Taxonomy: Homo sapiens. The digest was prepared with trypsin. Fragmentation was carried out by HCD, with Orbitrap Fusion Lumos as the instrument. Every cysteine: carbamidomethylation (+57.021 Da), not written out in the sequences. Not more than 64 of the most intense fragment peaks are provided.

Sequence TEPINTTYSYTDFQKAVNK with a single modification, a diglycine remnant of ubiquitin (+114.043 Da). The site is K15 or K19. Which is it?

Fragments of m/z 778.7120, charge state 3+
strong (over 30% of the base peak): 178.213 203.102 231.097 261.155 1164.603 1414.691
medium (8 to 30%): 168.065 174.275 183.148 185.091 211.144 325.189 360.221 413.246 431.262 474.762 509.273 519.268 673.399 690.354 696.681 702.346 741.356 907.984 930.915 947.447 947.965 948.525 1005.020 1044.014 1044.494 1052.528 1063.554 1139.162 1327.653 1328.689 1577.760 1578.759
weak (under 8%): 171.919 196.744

The modification is assigned to K15: TEPINTTYSYTDFQK[GG]AVNK. Ion(s) y_3 at 360.221 and y_4 at 431.262: match for K15, no match for K19.

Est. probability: 99%
Fragment annotation:
183.148	internal PI-CO
203.102	a_2
211.144	internal PI
231.097	b_2
261.155	y_2
325.189	internal PIN
360.221	y_3
431.262	y_4
474.762	y_7++
673.399	y_5
947.447	y_15++
948.525	y_7
1044.014	y_17-NH3++
1052.528	y_17++
1063.554	y_8
1164.603	y_9
1327.653	y_10
1414.691	y_11
1577.760	y_12
1578.759	y_12 M+1